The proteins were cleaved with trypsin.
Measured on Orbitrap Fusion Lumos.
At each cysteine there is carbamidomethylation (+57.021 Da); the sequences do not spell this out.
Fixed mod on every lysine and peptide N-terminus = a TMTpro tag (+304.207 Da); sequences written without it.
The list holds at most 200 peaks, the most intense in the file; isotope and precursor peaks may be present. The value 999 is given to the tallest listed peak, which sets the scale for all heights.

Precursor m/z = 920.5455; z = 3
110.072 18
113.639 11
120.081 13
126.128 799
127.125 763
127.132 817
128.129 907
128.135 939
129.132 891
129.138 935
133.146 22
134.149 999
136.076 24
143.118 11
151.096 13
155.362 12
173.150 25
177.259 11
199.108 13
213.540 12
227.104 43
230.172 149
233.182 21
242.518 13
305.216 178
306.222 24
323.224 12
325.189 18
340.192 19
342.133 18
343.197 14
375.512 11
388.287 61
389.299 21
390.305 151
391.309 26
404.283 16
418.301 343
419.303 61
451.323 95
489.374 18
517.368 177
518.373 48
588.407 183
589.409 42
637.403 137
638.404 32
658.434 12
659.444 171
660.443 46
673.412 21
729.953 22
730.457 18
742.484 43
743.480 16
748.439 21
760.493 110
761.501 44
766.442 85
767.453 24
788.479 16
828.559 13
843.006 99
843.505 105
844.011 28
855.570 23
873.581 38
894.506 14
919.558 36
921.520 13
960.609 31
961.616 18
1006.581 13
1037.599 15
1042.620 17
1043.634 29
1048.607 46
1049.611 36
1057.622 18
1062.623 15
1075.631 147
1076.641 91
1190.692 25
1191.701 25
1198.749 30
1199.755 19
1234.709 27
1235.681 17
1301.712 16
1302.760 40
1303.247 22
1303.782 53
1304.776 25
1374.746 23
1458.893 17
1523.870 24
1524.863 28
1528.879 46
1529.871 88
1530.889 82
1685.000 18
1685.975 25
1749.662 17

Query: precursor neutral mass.
Using (m/z − 1.00728) × 3, the mass is 2758.615 Da.

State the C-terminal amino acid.
Residue: lysine (K).

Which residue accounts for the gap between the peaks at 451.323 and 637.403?
Delta = 186.080; match: tryptophan (W) (residue mass 186.079).

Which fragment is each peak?
immonium F 120.081 | tag reporter 126.128 | tag reporter 127.125 | tag reporter 127.132 | tag reporter 128.129 | tag reporter 128.135 | tag reporter 129.132 | tag reporter 129.138 | tag reporter 133.146 | tag reporter 134.149 | internal PE-CO 199.108 | internal PE 227.104 | intact tag 305.216 | intact tag M+1 306.222 | internal DPE 342.133 | internal VAAT 343.197 | a1 390.305 | a1 M+1 391.309 | b1 418.301 | b1 M+1 419.303 | y1 451.323 | a2 489.374 | b2 517.368 | b2 M+1 518.373 | b3 588.407 | b3 M+1 589.409 | y2 637.403 | y2 M+1 638.404 | b4 659.444 | b4 M+1 660.443 | y5^2 673.412 | y6^2 729.953 | y6^2 M+1 730.457 | b5-H2O 742.484 | y3-H2O 748.439 | b5 760.493 | b5 M+1 761.501 | y3 766.442 | y8^2 843.006 | y8^2 M+1 843.505 | y8^2 M+2 844.011 | b6-H2O 855.570 | b6 873.581 | internal PELFK 919.558 | b7 960.609 | b7 M+1 961.616 | internal PELFKE 1048.607 | internal PELFKE M+1 1049.611 | b8-H2O 1057.622 | b8 1075.631 | b8 M+1 1076.641 | y4 1198.749 | y4 M+1 1199.755 | y6 1458.893 | y8 1685.000

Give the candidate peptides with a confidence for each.
IVAATLSDPELFKEWK [99%]

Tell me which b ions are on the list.
b1, b2, b3, b4, b5, b6, b7 and b8.

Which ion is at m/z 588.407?
That peak, m/z 588.407, is b3: the first 3 residues (IVA), charge 1+.

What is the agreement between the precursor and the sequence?
A theoretical m/z of 920.5436 puts the error at +2.0 ppm.

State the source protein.
Aspartate aminotransferase, cytoplasmic (Got1, P05201), residues 306 to 321.